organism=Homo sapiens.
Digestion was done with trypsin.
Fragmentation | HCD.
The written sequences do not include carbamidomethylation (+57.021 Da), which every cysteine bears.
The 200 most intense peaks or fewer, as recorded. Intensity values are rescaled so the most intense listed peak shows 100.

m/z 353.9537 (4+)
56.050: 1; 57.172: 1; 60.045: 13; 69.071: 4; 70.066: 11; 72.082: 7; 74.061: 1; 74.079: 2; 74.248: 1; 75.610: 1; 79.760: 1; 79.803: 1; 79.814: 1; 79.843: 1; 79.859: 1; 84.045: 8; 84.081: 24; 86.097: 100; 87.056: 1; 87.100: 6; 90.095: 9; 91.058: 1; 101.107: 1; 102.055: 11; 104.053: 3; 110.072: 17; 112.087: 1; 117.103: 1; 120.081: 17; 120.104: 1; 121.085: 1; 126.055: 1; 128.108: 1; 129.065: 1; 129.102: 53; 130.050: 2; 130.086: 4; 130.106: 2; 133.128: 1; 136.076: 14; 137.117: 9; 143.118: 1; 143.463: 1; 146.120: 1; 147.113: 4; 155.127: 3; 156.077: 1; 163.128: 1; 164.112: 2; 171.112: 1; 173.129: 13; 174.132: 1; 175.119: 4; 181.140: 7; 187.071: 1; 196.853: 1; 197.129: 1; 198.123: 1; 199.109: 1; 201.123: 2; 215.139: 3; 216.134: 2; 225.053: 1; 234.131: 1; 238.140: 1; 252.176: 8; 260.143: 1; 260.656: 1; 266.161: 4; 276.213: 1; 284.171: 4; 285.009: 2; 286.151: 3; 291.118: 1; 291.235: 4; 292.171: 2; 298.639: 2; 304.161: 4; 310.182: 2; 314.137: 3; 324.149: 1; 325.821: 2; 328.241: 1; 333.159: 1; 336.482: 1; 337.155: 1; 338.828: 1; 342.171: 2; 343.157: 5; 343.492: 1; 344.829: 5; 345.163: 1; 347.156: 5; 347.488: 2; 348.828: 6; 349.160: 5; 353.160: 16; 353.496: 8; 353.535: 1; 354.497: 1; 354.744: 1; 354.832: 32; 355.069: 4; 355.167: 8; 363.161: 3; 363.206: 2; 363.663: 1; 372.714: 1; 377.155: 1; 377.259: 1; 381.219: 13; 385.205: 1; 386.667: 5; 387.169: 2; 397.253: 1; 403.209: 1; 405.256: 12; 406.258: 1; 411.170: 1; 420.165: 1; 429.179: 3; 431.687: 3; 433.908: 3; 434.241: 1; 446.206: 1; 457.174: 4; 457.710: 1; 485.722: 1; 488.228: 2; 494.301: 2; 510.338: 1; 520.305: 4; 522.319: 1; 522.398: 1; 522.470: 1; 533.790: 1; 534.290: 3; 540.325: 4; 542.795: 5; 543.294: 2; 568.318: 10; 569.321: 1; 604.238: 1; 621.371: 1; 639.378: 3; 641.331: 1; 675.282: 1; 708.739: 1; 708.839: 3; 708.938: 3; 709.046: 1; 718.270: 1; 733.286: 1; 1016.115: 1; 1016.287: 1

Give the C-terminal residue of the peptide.
Lysine (K)

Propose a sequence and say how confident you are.
  LSKGEMKELLHK, 0.99

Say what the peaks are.
147.113 y1, 74.061 y1^2, 284.171 y2, 397.253 y3, 510.338 y4, 639.378 y5, 542.795 y9^2, 433.908 y11^3, 201.123 b2, 129.102 y1-H2O, 130.086 y1-NH3, 266.161 y2-H2O, 621.371 y5-H2O, 533.790 y9-H2O^2, 173.129 a2, 446.206 internal KGEM, 60.045 S immonium, 84.045 E-H2O immonium, 84.081 K-NH3 immonium, 86.097 L/I immonium, 101.107 K immonium, 102.055 E immonium, 104.053 M immonium, 110.072 H immonium, 87.100 L/I immonium 13C, 130.106 y1-H2O 13C, 174.132 a2 13C, 434.241 y11^3 13C, 543.294 y9^2 13C

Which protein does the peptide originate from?
Protein S100-A2 (S100A2, P29034), residues 30 to 41.